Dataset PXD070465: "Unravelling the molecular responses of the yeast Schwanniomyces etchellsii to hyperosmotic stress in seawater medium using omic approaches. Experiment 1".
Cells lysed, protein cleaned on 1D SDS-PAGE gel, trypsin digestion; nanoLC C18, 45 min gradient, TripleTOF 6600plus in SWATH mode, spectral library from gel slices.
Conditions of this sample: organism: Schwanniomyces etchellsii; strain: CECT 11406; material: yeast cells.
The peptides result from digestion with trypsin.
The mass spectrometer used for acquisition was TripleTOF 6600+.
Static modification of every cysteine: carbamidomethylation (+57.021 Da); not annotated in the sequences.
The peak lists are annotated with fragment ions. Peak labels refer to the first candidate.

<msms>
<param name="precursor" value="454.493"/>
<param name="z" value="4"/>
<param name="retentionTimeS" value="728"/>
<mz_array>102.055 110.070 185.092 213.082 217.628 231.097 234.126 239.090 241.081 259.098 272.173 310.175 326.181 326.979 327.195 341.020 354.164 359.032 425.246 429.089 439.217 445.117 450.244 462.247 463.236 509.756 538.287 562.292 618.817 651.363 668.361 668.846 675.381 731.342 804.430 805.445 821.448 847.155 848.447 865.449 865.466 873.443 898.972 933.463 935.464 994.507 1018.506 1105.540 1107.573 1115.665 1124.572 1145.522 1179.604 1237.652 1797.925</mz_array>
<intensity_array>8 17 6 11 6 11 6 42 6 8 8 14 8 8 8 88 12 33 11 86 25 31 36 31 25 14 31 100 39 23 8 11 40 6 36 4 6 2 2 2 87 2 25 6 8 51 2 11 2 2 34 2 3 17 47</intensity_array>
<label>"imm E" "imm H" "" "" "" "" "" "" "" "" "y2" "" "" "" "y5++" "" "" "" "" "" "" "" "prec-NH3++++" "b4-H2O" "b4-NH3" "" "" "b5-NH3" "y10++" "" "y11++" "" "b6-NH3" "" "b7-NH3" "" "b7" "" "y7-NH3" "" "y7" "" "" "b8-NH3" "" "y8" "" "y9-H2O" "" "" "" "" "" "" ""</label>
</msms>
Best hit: QTIHVLEEPDRPQPR
Conf.: highly likely
Elemental formula: C78H127N25O25
Calculated monoisotopic mass: 1813.9435 Da
Explained intensity: 44%
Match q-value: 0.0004
Observed mass: 1813.943 Da
Residues the ladder does not order: Q1-H4, L6-E7, P9-D10, R11-Q13, P14-R15